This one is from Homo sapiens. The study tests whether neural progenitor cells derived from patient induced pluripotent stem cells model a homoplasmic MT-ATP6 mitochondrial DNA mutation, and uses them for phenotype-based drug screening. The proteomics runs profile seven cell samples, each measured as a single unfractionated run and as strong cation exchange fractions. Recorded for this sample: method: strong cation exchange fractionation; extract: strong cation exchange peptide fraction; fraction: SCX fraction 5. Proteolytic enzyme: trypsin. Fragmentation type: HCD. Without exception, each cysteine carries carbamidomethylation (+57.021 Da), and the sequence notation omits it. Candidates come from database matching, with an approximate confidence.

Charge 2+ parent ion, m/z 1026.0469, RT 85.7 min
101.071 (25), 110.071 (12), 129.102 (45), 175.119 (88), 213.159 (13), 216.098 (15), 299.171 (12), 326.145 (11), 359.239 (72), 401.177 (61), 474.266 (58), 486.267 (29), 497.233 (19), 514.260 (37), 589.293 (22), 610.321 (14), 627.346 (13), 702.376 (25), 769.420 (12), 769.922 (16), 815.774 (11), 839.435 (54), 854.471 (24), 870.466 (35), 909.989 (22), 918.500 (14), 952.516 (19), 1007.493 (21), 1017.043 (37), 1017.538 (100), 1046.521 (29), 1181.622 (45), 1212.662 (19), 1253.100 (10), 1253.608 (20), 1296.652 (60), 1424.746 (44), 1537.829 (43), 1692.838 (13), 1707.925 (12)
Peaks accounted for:
* 175.119 = y1+ +R
* 359.239 = y3+ +AI
* 474.266 = y4+ +D
* 589.293 = y5+ +D
* 702.376 = y6+ +L
* 839.435 = y7+ +H
* 952.516 = y8+ +L
* 1181.622 = y10+ +TQ
* 1296.652 = y11+ +D
* 1424.746 = y12+ +K
* 1537.829 = y13+ +L
* 769.420 = y13++
* 1707.925 = y15+ +GI
* 854.471 = y15++
* 918.500 = y16++ +Q
* 216.098 = b2+ +NT
* 401.177 = b4+ +QG
* 514.260 = b5+ +I
* 627.346 = b6+ +L
* 870.466 = b8+ +KD
* 1212.662 = b11+ +TQL
* 1692.838 = b15+
* 909.989 = y16-NH3++
* 326.145 = b3-H2O+
* 497.233 = b5-NH3+
* 610.321 = b6-NH3+
* 486.267 = a5+
* 1017.043 = precursor-H2O++
* 1017.538 = precursor-NH3++
* 299.171 = internal QGI
* 101.071 = Imm-Q
* 110.071 = Imm-H
* 769.922 = y13++ isotope
Matches:
1) NTQGILKDTQLHLDDAIR: 0.50
2) NTQGILKDTQIHLDDALR: 0.50
The sequence fits with Ile and with Leu.
Neutral mass: 2050.079 Da